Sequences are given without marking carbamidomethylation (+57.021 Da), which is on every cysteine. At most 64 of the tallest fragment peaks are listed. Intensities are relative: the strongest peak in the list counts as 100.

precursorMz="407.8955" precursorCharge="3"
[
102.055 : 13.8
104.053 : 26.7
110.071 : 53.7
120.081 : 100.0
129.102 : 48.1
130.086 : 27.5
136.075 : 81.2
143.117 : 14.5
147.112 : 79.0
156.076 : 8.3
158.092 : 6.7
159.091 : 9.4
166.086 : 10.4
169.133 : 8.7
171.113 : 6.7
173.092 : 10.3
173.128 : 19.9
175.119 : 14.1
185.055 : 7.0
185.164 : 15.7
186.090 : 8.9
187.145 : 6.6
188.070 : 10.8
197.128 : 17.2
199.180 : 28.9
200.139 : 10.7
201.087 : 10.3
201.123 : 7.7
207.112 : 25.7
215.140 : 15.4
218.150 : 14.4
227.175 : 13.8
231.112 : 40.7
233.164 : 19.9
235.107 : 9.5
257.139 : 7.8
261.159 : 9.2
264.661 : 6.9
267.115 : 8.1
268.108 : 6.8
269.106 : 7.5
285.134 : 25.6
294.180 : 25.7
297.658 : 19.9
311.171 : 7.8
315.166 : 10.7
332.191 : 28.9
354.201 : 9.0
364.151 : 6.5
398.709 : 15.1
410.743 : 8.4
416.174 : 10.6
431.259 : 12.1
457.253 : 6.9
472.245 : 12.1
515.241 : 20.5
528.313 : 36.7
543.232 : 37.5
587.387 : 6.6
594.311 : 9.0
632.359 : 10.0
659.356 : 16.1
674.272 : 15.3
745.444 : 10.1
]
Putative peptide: YAEILEDLKK
Confidence: secure
PTMs: none
Formula: C56H92N12O18
Mass error: -0.5 ppm
Intensity explained: 26%
Bond coverage: 5 of 9
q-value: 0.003
Ion assignments:
102.055  E immonium
129.102  y(1)-H2O
130.086  y(1)-NH3
136.075  Y immonium
147.112  y(1)
207.112  a(2)
235.107  b(2)
364.151  b(3)
632.359  y(5)
745.444  y(6)

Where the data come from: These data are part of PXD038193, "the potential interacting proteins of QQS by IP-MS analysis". Organism of origin: Arabidopsis thaliana. The digest was prepared with trypsin. The instrument in this experiment was LTQ; ions were fragmented by HCD.